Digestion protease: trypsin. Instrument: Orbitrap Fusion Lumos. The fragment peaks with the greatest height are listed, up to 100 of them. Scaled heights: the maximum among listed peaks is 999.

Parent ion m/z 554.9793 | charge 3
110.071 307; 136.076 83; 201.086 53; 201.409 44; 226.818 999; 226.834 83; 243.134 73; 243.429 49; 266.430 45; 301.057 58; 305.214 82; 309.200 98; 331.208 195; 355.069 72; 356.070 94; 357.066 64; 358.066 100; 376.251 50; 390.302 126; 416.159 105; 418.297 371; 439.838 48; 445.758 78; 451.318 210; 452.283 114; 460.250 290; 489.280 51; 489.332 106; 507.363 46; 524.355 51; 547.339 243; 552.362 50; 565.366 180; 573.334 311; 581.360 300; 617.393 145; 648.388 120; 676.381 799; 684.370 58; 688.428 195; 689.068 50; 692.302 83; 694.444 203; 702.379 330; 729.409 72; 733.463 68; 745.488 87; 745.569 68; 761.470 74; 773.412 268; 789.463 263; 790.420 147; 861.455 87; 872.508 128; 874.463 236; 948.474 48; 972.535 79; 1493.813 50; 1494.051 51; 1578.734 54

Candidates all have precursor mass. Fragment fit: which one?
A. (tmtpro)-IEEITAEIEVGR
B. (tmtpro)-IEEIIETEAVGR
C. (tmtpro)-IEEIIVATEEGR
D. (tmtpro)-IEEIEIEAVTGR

Option: A; peptide: (tmtpro)-IEEITAEIEVGR. Match counts for b and y ions: 10 for A, 6 for B, 5 for C and 5 for D.

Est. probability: 99%
Peak annotations: int(AE) 201.086; int(EI) 243.134; whole tag 305.214; y3 331.208; a1 390.302; b1 418.297; y4 460.250; b2 547.339; y5 573.334; a3 648.388; b3 676.381; y6-H2O 684.370; y6 702.379; a4 761.470; y7 773.412; b4 789.463; b5-H2O 872.508; y8 874.463
Likely also present: (tmtpro)-ALQAIAGPFSQVR, charge 3, m/z 554.66; its peaks: y4 489.280; b2 489.332; b3 617.393; b4 688.428; y7 790.420; y8 861.455